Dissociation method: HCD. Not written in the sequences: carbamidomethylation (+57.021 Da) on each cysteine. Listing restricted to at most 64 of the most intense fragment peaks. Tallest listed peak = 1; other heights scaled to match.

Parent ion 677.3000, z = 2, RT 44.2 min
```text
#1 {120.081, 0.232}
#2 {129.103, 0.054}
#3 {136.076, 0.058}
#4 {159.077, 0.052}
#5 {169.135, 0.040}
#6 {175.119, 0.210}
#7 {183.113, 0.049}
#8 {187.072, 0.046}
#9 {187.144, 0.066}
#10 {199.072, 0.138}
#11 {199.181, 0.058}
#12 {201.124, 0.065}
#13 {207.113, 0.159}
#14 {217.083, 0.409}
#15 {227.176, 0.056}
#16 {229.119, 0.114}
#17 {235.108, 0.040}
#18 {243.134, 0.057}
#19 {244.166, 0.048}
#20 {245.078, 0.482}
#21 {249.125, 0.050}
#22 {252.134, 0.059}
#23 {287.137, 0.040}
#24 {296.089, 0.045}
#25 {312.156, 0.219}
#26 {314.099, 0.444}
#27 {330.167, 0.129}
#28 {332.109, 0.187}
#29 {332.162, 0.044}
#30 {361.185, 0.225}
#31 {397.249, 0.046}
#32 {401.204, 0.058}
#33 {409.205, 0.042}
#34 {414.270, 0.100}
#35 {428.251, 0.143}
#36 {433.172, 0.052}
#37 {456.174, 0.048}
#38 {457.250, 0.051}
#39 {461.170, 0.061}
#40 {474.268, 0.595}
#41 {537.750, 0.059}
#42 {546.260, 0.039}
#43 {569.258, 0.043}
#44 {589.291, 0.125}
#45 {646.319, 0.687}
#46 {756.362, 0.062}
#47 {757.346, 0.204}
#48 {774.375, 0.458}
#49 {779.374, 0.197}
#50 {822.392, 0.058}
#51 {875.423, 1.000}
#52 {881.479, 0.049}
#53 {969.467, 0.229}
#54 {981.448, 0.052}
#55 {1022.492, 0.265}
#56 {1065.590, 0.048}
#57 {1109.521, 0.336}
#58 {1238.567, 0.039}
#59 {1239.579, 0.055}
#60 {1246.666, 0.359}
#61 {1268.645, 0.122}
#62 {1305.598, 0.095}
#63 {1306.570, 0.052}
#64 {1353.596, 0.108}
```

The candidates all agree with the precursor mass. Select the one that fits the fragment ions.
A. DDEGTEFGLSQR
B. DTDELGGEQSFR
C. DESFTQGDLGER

Candidate C: DESFTQGDLGER. Matched b and y ions stand at 2 for A, 6 for B and 12 for C.

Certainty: 0.99
Explained peaks: Imm-F = 120.081, int GE-28 = 159.077, y1 = 175.119, int GE = 187.072, int DL-28 = 201.124, int SF-28 = 207.113, a2 = 217.083, int DL = 229.119, int SF = 235.108, b2 = 245.078, int FT = 249.125, y2-17 = 287.137, b3-18 = 314.099, b3 = 332.109, y3 = 361.185, b4-18 = 461.170, y4 = 474.268, y10-18(2+) = 546.260, y5 = 589.291, y6 = 646.319, y7-18 = 756.362, y7-17 = 757.346, y7 = 774.375, y8 = 875.423, y9 = 1022.492, y10 = 1109.521, y11 = 1238.567, y11 13C = 1239.579, parent = 1353.596